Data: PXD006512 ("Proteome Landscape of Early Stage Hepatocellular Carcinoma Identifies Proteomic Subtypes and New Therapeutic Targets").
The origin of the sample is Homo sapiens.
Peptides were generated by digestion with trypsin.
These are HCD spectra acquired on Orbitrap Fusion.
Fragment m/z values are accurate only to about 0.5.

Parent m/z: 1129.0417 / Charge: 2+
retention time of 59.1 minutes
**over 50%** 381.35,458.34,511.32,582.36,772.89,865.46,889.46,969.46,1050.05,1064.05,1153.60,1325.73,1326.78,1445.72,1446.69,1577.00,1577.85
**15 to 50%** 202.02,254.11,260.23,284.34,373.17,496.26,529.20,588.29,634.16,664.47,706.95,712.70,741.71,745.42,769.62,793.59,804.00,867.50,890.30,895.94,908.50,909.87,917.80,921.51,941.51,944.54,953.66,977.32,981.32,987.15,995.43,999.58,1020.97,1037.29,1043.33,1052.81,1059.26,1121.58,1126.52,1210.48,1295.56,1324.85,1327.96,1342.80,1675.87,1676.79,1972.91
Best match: AVNPTVVMTSMGQATWSDPHK
Estimated confidence: 0.99
Alternative assignments: -
Molecular formula: C97H153N27O31S2 | Calculated mass: 2256.0667 Da | Error: +0.9 ppm | Protein: L-xylulose reductase (DCXR, Q7Z4W1) | Position in protein: 176-196 | Species: Homo sapiens | Termini: one end was not made by the enzyme | Order not shown by the fragments: A1-N3, P4-V6, T9-M11, G12-Q13, A14-T15, W16-S17, H20-K21
Annotated peaks: {"y2+": 284.34, "y3+": 381.35, "y4+": 496.26, "y6+": 769.62, "y8+": 941.51, "y10+": 1126.52, "y13+": 1445.72, "y14+": 1577.00, "y15+": 1675.87, "y18+": 1972.91, "y18++": 987.15, "b6+": 582.36, "b7-NH3+": 664.47, "y13+ 13C": 1446.69, "y14+ 13C": 1577.85, "y15+ 13C": 1676.79}